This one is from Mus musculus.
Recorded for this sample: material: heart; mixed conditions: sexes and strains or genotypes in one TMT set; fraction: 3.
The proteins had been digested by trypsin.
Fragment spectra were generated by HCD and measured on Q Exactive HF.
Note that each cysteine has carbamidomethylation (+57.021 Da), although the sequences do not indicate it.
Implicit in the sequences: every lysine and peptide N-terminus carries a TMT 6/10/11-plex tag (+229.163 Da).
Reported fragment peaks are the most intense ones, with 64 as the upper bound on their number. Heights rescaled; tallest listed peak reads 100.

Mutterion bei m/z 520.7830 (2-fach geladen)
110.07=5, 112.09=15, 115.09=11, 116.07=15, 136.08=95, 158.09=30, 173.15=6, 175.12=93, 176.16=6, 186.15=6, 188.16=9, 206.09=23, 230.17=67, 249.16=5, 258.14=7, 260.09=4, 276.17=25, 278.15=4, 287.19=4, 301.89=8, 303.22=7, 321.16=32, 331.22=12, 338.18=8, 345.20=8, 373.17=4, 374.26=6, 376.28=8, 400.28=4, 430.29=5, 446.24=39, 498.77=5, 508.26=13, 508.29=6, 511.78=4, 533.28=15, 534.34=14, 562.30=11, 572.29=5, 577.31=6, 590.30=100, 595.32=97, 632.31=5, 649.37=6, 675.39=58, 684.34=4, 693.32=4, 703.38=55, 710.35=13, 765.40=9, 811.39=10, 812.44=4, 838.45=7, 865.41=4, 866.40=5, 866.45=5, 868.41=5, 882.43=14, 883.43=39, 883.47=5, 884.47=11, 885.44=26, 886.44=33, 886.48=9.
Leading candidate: TDSGLYR
Match confidence: almost certain, 99%
Precursor error: +1.3 ppm | Bonds covered: 6 of 6 | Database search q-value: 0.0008 | Observed mass: 1039.551 Da
Peak assignments: imm(R-NH3) 112.09, imm(Y) 136.08, y1-NH3 158.09, y1 175.12, whole tag 230.17, int. SGL 258.14, int. DSG 260.09, a1 303.22, y2-NH3 321.16, b1 331.22, y2 338.18, int. DSGL 373.17, b2 446.24, y4 508.29, prec-H2O++ 511.78, b3 533.28, a4 562.30, b4-H2O 572.29, y5-H2O 577.31, b4 590.30, y5 595.32, a5 675.39, y6-NH3 693.32, b5 703.38, y6 710.35, a6 838.45, b6 866.45